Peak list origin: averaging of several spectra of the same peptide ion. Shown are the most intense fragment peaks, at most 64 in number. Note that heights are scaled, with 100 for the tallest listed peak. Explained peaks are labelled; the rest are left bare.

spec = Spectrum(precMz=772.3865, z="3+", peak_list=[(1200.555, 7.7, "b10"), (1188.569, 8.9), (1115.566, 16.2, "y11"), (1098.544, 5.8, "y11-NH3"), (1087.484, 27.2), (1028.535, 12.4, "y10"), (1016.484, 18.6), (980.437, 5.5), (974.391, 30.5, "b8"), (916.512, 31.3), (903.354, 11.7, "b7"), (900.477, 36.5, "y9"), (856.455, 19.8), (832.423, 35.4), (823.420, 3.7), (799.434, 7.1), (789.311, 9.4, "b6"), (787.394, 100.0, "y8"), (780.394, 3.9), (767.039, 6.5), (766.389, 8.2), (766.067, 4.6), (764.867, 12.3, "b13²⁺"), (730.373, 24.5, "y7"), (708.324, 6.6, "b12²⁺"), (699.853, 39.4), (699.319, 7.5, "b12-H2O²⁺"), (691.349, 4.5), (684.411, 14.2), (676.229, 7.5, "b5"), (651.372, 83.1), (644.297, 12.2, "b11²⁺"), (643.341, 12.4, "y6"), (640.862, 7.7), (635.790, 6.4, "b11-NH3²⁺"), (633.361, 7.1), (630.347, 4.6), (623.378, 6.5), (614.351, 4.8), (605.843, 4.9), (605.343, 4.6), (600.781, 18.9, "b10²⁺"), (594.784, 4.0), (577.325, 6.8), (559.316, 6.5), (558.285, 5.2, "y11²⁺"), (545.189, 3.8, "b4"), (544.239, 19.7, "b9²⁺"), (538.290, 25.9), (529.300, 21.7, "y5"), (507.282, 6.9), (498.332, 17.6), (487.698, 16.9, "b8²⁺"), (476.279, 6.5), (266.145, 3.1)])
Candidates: {"DHEYMLNALLSQLGSNPASVR": "high, 99%"}
Modifications: none
Chemical formula: C99H159N29O33S
Calculated monoisotopic mass: 2314.1376 Da

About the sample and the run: Organism of origin: Zea mays. Fragmentation type: CID.